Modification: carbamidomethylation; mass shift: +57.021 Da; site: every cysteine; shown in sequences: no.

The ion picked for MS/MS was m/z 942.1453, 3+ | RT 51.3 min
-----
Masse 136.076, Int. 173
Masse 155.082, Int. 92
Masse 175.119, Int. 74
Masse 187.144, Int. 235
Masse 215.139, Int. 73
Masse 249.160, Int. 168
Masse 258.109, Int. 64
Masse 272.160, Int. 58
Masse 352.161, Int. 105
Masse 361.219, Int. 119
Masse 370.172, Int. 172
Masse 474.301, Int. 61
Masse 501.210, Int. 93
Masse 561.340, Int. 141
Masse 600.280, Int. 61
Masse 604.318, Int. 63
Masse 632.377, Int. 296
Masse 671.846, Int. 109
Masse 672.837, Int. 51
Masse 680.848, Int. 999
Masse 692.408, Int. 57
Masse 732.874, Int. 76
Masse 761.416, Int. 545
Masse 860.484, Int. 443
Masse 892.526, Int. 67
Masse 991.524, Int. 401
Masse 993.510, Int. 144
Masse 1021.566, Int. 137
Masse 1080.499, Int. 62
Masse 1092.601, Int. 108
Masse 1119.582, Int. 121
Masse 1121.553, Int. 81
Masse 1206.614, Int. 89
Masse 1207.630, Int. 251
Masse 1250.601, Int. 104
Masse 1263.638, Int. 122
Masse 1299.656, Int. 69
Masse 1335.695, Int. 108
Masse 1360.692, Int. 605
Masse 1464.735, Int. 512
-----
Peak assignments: y1 +R (175.119) | y3 +SV (361.219) | y4 +L (474.301) | y5 +S (561.340) | y6 +A (632.377) | y7 +E (761.416) | y8 +V (860.484) | y9 +M (991.524) | y10 +Q (1119.582) | y11 +S (1206.614) | y12 +G (1263.638) | y13 +P (1360.692) | y13^2+ (680.848) | b2 +TI (215.139) | b3 +G (272.160) | b7 (692.408) | b9 +SL (892.526) | b10 +E (1021.566) | b11 +A (1092.601) | b12 +D (1207.630) | b12^2+ (604.318) | b13 +Q (1335.695) | b14 +E (1464.735) | b14^2+ (732.874) | y13-H2O^2+ (671.846) | a2 (187.144) | internal-PG (155.082) | internal-QE (258.109) | internal-PGSQ (370.172) | internal-PGSQM (501.210) | internal-PGSQMV (600.280)
Peptide candidates:
#1 TIGLGLHSLEADQEPGSQMVEASLSVR	almost certain
Mods: none | Calculated monoisotopic mass: 2823.4073 Da | Bond coverage: 20 of 26 | Source protein: Kallikrein-4 (KLK4, Q9Y5K2) | Protein positions: 78-104

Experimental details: The sample was taken from Homo sapiens. Fragmentation type: HCD.